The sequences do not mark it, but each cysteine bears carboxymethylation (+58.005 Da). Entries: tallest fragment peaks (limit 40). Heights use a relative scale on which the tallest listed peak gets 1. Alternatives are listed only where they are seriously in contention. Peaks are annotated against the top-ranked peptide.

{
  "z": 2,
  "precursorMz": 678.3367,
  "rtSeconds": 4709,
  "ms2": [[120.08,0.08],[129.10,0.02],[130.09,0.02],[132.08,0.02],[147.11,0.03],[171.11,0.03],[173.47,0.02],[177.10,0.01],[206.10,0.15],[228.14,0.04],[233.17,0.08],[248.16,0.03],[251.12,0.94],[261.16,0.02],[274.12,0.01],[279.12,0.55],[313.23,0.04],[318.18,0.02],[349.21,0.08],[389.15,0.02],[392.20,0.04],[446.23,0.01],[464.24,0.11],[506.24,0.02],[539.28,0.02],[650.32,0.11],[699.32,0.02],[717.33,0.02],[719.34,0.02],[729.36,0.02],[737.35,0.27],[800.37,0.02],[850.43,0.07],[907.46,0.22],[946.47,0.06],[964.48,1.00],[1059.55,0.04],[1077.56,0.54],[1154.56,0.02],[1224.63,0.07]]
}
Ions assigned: 147.11 [y1 +K] | 248.16 [y2 +T] | 349.21 [y3 +T] | 464.24 [y4 +D] | 650.32 [y5 +W] | 737.35 [y6 +S] | 850.43 [y7 +L] | 907.46 [y8 +G] | 964.48 [y9 +G] | 1077.56 [y10 +I] | 539.28 [y10^2] | 1224.63 [y11 +F] | 279.12 [b2 +MF] | 392.20 [b3 +I] | 506.24 [b5 +GG] | 129.10 [y1-H2O] | 130.09 [y1-NH3] | 446.23 [y4-H2O] | 719.34 [y6-H2O] | 946.47 [y9-H2O] | 1059.55 [y10-H2O] | 251.12 [a2] | 171.11 [int(IG)] | 228.14 [int(IGG)] | 233.17 [int(FI-CO)] | 261.16 [int(FI)] | 274.12 [int(SW)] | 318.18 [int(FIG)] | 389.15 [int(SWD)] | 120.08 [Imm-F]
Ranked matches:
1. MFIGGLSWDTTK | almost certain, 99%
Elemental formula: C62H94N14O18S; Precursor error: -0.2 ppm; Matched intensity: 93%; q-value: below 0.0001; Protein's organism: Mus musculus

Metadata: The material is from Mus musculus. Proteomes of naive CD4+ T cells from eIF4E-BP1/2 double knockout and wild type mice are compared before and after 48 h TCR stimulation. The design tests the effect of loss of the eIF4E-binding proteins and of T cell stimulation. Recorded for this sample: material: CD4+ T cells. Digest: trypsin. Mass spectrometer: Orbitrap Fusion.